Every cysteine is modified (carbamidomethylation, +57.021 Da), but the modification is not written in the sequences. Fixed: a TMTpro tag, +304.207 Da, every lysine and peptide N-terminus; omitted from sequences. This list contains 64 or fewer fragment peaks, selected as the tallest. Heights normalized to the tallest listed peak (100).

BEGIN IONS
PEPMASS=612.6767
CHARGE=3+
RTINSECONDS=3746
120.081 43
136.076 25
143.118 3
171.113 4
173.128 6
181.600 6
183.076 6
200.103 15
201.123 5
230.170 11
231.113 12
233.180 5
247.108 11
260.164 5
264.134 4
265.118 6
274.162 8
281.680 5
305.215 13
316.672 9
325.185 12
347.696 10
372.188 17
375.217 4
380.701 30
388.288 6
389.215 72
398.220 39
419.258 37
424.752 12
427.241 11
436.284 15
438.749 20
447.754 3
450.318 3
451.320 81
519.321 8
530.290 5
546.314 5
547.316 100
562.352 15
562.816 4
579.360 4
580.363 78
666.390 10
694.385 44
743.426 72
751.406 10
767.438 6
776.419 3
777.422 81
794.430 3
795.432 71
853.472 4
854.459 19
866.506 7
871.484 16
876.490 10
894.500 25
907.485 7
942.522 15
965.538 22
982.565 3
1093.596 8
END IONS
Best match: NQFTVAQYEK
Confidence: almost certain
Competing matches: none
Modified residues: only the fixed ones | Formula: C71[13C]14H132N16[15N]4O24 | Precursor error: +0.4 ppm | Matched intensity: 71% | Cleavages seen: 9 of 9 | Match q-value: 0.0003 | Protein: Sulfotransferase 1 family member D1 (Sult1d1, Q3UZZ6) | Position in protein: 266-275 | Organism: Mus musculus | Measured neutral mass: 1835.008 Da | Residues the ladder does not order: none
Assignments: 120.081 Imm-F | 136.076 Imm-Y | 143.118 int VA-CO | 171.113 int VA | 173.128 int TV-CO | 200.103 int AQ | 201.123 int TV | 281.680 y2-H2O 2+ | 305.215 tag ion | 419.258 b1 | 427.241 y4-H2O 2+ | 451.320 y1 | 519.321 a2 | 530.290 b2-NH3 | 547.316 b2 | 562.352 y2-H2O | 562.816 y7-H2O 2+ | 580.363 y2 | 666.390 a3 | 694.385 b3 | 743.426 y3 | 767.438 a4 | 777.422 b4-H2O | 795.432 b4 | 853.472 y4-H2O | 854.459 y4-NH3 | 866.506 a5 | 871.484 y4 | 876.490 b5-H2O | 894.500 b5 | 942.522 y5 | 965.538 b6 | 1093.596 b7

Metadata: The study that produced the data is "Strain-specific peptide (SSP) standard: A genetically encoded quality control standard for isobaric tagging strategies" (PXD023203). Origin (species): Mus musculus. A TMTpro 16-plex reference sample built from liver proteomes of eight genetically divergent mouse strains serves as a standard to measure reporter-ion interference, using peptides carrying strain-specific missense variants. The same mixed standard was injected in triplicate with three acquisition methods (high-resolution MS2, SPS-MS3, real-time-search MS3), each with and without FAIMS ion mobility. Mouse liver proteins digested with trypsin, peptides labelled with TMTpro 16-plex, pooled 1:1 across channels, C18 SPE; Orbitrap Eclipse LC-MS with hrMS2, SPS-MS3 or RTS-MS3 acquisition, with or without FAIMS. The digestion used trypsin. Spectra were acquired by HCD fragmentation; the instrument was Orbitrap Eclipse.